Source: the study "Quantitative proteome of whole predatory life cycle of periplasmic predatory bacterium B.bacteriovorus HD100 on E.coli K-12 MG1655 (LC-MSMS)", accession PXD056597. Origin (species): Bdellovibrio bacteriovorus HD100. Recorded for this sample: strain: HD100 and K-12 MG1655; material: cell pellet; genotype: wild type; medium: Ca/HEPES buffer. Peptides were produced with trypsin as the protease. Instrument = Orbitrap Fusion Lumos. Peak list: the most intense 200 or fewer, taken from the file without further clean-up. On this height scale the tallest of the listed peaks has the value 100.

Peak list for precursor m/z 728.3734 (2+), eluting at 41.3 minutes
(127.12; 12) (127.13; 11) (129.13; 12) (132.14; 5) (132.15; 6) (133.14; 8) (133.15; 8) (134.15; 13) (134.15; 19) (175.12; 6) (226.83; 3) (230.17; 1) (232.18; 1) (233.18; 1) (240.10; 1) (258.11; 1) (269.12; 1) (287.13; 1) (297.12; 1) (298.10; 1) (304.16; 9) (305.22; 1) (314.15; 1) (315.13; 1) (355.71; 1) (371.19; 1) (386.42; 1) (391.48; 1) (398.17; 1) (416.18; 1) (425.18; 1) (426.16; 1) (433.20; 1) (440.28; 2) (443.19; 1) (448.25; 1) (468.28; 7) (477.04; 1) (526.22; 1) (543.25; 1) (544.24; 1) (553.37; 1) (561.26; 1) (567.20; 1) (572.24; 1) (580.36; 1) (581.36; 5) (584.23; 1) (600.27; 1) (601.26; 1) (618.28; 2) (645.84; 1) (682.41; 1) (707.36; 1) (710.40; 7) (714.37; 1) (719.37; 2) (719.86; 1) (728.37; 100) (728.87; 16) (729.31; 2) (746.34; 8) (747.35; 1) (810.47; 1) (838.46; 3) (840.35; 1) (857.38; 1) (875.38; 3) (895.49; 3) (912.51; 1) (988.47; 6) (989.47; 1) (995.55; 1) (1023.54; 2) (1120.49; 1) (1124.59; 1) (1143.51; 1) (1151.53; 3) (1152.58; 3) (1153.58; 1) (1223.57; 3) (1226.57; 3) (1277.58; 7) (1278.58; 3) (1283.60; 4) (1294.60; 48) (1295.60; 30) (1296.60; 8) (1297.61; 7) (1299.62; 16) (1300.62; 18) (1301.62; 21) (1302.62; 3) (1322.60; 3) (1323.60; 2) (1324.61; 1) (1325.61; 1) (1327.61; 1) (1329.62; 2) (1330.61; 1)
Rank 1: [TMTpro]-YLEQGQEER
Est. probability: 99%
Modified residues: a TMTpro tag on the N-terminus
Monoisotopic mass: 1454.7326 Da
Mass error: -0.3 ppm
Protein: Cytochrome c oxidase subunit 2 (ctaC, Q6MR15)
Position in protein: 210-218
Residues whose order the peaks leave open: none
Peak identities: 127.12 = reporter ion, 127.13 = reporter ion, 129.13 = reporter ion, 132.14 = reporter ion, 132.15 = reporter ion, 133.14 = reporter ion, 133.15 = reporter ion, 134.15 = reporter ion, 134.15 = reporter ion, 175.12 = y1, 287.13 = y2-NH3, 297.12 = internal EQG-H2O, 304.16 = y2, 305.22 = intact tag, 314.15 = internal QGQ, 315.13 = internal EQG, 371.19 = internal LEQ, 416.18 = y3-NH3, 433.20 = y3, 440.28 = a1, 443.19 = internal EQGQ, 468.28 = b1, 543.25 = y4-H2O, 544.24 = y4-NH3, 553.37 = a2, 561.26 = y4, 581.36 = b2, 600.27 = y5-H2O, 601.26 = y5-NH3, 618.28 = y5, 682.41 = a3, 710.40 = b3, 719.37 = p-H2O^2+, 719.86 = p-NH3^2+, 728.37 = p^2+, 728.87 = p^2+ isotope, 746.34 = y6, 747.35 = y6 isotope, 810.47 = a4, 838.46 = b4, 857.38 = y7-H2O, 875.38 = y7, 895.49 = b5, 988.47 = y8, 989.47 = y8 isotope, 995.55 = a6, 1023.54 = b6, 1124.59 = a7, 1152.58 = b7, 1153.58 = b7 isotope